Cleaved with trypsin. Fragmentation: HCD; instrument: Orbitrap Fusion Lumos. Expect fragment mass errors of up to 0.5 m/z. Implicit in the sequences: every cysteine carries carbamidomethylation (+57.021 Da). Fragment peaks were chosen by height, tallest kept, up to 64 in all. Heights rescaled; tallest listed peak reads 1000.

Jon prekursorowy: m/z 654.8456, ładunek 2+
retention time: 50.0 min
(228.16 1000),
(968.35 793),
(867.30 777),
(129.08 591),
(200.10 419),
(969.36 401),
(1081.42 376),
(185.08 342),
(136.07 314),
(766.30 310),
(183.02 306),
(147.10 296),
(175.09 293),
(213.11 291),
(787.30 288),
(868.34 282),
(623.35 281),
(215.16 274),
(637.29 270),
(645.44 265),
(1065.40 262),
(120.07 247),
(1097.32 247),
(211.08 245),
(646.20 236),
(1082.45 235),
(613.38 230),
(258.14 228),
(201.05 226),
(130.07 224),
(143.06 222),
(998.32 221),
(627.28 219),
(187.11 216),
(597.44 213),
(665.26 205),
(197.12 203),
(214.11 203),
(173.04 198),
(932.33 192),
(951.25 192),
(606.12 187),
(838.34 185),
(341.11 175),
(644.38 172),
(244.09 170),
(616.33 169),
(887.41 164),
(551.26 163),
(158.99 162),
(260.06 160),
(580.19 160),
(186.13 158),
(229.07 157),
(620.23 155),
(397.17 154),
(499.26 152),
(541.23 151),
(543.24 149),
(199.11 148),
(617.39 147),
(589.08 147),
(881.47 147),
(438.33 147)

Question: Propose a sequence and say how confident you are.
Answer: LNLTTTNFEQK (99%)

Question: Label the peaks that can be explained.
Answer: {"imm F": 120.07, "y(1)-H2O": 129.08, "y(1)": 147.10, "a(2)": 200.10, "b(2)-NH3": 211.08, "b(2)": 228.16, "b(3)": 341.11, "y(9)²⁺": 541.23, "b(5)": 543.24, "y(4)": 551.26, "a(6)": 616.33, "b(6)-NH3": 627.28, "b(6)": 644.38, "y(5)": 665.26, "y(6)": 766.30, "y(7)": 867.30, "y(7) M+1": 868.34, "b(8)-H2O": 887.41, "y(8)": 968.35, "y(8) M+1": 969.36, "y(9)": 1081.42, "y(9) M+1": 1082.45}

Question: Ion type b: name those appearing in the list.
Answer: b2, b3, b5 and b6.

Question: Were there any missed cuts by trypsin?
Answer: It has none.

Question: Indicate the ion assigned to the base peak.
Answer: m/z: 228.16 | Ion: b(2) | Description: the first 2 residues (LN), charge 1+